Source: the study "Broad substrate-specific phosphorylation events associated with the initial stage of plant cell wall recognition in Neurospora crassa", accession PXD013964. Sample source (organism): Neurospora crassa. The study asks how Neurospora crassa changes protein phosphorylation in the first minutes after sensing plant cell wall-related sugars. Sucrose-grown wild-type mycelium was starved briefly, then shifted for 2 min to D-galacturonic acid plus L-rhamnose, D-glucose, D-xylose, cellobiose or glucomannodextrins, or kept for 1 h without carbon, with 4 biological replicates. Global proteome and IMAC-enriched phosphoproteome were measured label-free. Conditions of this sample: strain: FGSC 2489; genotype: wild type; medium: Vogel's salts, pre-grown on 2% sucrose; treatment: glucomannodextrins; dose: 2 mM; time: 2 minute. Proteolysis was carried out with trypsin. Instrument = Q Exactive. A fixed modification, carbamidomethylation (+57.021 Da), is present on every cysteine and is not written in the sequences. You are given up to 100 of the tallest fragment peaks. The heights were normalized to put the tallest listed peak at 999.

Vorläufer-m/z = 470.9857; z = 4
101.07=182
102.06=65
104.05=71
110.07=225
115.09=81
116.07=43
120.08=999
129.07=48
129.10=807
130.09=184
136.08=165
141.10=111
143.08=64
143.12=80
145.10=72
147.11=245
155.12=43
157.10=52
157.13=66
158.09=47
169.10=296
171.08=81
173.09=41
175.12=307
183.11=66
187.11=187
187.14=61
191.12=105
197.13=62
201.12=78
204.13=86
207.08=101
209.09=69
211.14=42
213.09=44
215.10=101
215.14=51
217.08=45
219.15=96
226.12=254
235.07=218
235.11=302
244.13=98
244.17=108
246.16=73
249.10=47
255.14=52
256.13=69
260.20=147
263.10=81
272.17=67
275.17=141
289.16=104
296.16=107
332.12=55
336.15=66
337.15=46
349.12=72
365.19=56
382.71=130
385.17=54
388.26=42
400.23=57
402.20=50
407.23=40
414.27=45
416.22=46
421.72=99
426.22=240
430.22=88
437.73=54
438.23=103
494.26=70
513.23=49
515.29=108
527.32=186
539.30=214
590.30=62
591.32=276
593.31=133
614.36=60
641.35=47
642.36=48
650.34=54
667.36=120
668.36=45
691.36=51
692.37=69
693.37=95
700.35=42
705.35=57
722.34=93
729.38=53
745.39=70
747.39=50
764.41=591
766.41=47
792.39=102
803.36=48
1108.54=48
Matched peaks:
y1 +R: 175.12
y2 +N: 289.16
y3 +H: 426.22
y4 +L: 539.30
y5 +Q: 667.36
y6 +P: 764.41
y6^2+: 382.71
y10^2+: 590.30
b2 +VD: 215.10
y1-17: 158.09
y5-17: 650.34
y6-17: 747.39
y7-17^2+: 438.23
a2: 187.11
int. PAS: 256.13
int. LHN: 365.19
int. PASE: 385.17
int. PASEQ: 513.23
immonium Q: 101.07
immonium E: 102.06
immonium H: 110.07
immonium F: 120.08
ID: VDFDKPASEQPQLHNR (prob. 0.99)
Chemical formula: C81H125N25O27
Error: -2.1 ppm
Cleavages seen: 8 of 15
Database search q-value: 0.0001
Source protein: Formamidase (NCU02361, V5IMK5)
Location: 38-53
Species: Neurospora crassa
Measured neutral mass: 1879.914 Da
Order taken from the database: V1-D2, F3-P6, A7-Q10